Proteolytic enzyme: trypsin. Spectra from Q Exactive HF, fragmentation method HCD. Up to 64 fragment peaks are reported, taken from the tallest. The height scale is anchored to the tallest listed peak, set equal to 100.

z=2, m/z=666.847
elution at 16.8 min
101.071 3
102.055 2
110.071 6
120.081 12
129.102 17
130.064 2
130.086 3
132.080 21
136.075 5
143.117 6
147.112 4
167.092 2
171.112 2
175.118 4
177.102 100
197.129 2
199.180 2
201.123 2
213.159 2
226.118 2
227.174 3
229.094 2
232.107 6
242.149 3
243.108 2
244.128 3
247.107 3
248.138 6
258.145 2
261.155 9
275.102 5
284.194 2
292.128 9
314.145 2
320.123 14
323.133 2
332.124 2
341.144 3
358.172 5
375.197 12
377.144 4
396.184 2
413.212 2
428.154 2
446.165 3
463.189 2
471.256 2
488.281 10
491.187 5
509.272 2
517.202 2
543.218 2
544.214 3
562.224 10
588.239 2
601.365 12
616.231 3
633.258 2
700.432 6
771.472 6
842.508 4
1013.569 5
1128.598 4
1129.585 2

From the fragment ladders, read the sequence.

Precursor neutral mass is 1331.679 Da (m/z 666.847, charge state 2+).

From the C-terminus, the y series, with water plus one proton (19.018) as its origin:
y1 147.112: +128.094 = K
y2 261.155: +114.043 = N
y3 375.197: +114.042 = N
y4 488.281: +113.084 = L/I
y5 601.365: +113.084 = L/I
y6 700.432: +99.067 = V
y7 771.472: +71.040 = A
y8 842.508: +71.036 = A
y10 1013.569: +171.061 = a gap (could be G + N, in either order)
y11 1128.598: +115.029 = D
The last y ion falls 204.09 short of MH+, which corresponds to F with the terminal +57.02

From a start of one proton (1.007), the b ions read from the N-terminal end:
b? 320.123: +319.116 = an unresolved gap
b? 377.144: +57.021 = G
b? 491.187: +114.043 = N
b? 562.224: +71.037 = A
b? 633.258: +71.034 = A

The spectrum is assigned to (cam)-FDGNAAVLLNNK, calculated mass 1331.683 Da. The masses do not tell L from I, so that choice is not read from the ladders.

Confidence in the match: highly likely
Interpreted peaks:
120.081: imm. F
129.102: y1-H2O+
130.086: y1-NH3+
143.117: internal AV-CO
147.112: y1+
171.112: internal AV
177.102: a1+
199.180: internal LL-CO
213.159: internal VL
227.174: internal LL
229.094: internal NN
242.149: internal AAV
243.108: internal GNA
244.128: y2-NH3+
261.155: y2+
284.194: internal AVL
292.128: a2+
314.145: internal GNAA
320.123: b2+
358.172: y3-NH3+
375.197: y3+
377.144: b3+
463.189: a4+
471.256: y4-NH3+
488.281: y4+
491.187: b4+
544.214: b5-H2O+
562.224: b5+
601.365: y5+
616.231: b6-NH3+
633.258: b6+
700.432: y6+
771.472: y7+
842.508: y8+
1013.569: y10+
1128.598: y11+